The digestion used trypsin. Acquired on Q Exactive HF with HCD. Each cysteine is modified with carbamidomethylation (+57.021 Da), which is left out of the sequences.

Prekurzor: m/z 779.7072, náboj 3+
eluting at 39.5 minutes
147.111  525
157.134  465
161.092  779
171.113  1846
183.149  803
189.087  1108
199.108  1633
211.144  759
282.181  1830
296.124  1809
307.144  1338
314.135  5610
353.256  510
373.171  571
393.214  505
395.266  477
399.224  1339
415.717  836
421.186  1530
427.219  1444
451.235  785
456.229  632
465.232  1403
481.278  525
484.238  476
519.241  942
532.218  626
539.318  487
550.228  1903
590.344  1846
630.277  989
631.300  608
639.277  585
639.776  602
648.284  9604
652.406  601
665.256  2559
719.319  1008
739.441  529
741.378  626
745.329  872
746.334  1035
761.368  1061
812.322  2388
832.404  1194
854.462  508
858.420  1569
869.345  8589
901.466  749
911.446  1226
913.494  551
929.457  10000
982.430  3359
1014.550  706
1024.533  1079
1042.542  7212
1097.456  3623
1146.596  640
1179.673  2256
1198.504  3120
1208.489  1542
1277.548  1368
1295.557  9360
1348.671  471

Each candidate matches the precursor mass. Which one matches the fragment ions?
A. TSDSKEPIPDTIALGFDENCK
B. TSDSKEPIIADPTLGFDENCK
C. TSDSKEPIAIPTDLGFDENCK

C, sequence TSDSKEPIAIPTDLGFDENCK.

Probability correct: 0.99
Interpreted peaks: {"y1": 147.111, "y2": 307.144, "y3": 421.186, "y4": 550.228, "y5": 665.256, "y6": 812.322, "y7": 869.345, "y8": 982.430, "y9": 1097.456, "y10": 1198.504, "y11": 1295.557, "b2": 189.087, "b5": 519.241, "b6": 648.284, "b7": 745.329, "b7++": 373.171, "b8": 858.420, "b9": 929.457, "b9++": 465.232, "b10": 1042.542, "y4-H2O": 532.218, "y11-H2O": 1277.548, "y11-H2O++": 639.277, "b6-H2O": 630.277, "b9-H2O": 911.446, "b9-H2O++": 456.229, "b10-H2O": 1024.533, "a2": 161.092, "a9": 901.466, "a10": 1014.550, "internal LG": 171.113, "internal PI-CO": 183.149, "internal PT": 199.108, "internal PI": 211.144, "internal PIA": 282.181, "internal PTD-H2O": 296.124, "internal PTD": 314.135, "internal PIAI": 395.266, "internal IPTD": 427.219, "internal PTDLG": 484.238, "y11-H2O++ iso1": 639.776}